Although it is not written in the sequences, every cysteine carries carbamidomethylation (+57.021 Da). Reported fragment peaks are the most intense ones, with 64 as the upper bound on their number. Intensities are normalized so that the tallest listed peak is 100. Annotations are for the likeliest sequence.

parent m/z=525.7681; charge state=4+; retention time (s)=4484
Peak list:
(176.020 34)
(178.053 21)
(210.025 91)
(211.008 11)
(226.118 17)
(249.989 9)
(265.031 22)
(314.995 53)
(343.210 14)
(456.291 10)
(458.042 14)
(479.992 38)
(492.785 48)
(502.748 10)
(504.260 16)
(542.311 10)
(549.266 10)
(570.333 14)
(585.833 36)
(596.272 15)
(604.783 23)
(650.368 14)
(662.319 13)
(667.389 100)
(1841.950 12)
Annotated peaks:
343.21: y3
456.29: y4
570.33: y5
667.39: y6
504.26: b4
604.78: b10++
650.37: y6-NH3
596.27: b10-NH3++
Proposed sequence: RSPYKEMGMQPQPNLAPR
Probability correct: 90%
Error: +1.4 ppm
Intensity explained: 31%
Bond coverage: 6 of 17
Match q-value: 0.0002
Species: Trypanosoma cruzi
Order not shown by the fragments: R1-Y4, K5-Q10, P11-Q12, A16-R18

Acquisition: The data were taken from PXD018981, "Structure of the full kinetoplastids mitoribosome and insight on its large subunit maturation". Organisms in this study: Leishmania tarentolae and Trypanosoma cruzi cruzi. Cryo-EM study of mitoribosomes purified from the kinetoplastid parasites Leishmania tarentolae and Trypanosoma cruzi. Proteomics of the purified mitoribosome samples identifies their protein composition. The two species are analysed separately, without a treatment comparison. Protein digestion was performed with trypsin. The measurements were made on Q Exactive.